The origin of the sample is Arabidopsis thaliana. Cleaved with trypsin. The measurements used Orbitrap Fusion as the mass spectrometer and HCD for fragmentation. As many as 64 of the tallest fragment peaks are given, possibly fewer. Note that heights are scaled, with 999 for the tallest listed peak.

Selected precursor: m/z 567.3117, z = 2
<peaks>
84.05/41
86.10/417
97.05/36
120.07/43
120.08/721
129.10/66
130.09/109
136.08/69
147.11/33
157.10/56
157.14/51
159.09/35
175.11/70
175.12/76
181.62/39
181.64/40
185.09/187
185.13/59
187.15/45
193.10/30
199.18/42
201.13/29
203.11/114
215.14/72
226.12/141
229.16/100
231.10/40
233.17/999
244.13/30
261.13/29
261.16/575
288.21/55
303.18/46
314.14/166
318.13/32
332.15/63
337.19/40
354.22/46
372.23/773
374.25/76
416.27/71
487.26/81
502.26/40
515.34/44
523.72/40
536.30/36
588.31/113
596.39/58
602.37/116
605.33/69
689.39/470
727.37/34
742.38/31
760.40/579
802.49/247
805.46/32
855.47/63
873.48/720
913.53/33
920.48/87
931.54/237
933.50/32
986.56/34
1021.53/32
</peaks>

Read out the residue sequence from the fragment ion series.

With m/z 567.3117 and charge 2+, the precursor has a neutral mass of 1132.609 Da.

We read the y series from the C-terminus, starting from water plus a proton (19.018):
y1 175.12: +156.10 = R
y2 303.18: +128.06 = Q
y3 416.27: +113.09 = L/I
y4 515.34: +99.07 = V
y5 602.37: +87.03 = S
y7 802.49: +200.12 = a gap that may be L/I + S, or T + V (this step gives no order)
y8 931.54: +129.05 = E
Remaining mass between the last y ion and MH+: 202.08 = a gap that may be A + M, or C + V, or D + S, or T + T (this step gives no order)

From a start of one proton (1.007), the b ions read from the N-terminal end:
b2 203.11: +202.10 = possibly T + T
b3 332.15: +129.04 = E

These steps get as far as [gap 202.10]E[gap 200.12]SVLQR, leaving the gaps open. L = Leu or Ile.

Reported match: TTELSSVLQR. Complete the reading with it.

202.10 = TT (calculated 202.095)
200.12 = LS (calculated 200.116)
Total: 1132.609 Da calculated, 1132.609 Da from the precursor.

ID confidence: confident
What each peak is: 86.10 = immonium L/I, 802.49 = y7, 931.54 = y8, 185.09 = b2-H2O, 314.14 = b3-H2O, 602.37 = y5, 203.11 = b2, 175.12 = y1, 416.27 = y3, 175.11 = a2, 332.15 = b3, 303.18 = y2, 515.34 = y4, 84.05 = immonium E-H2O, 913.53 = y8-H2O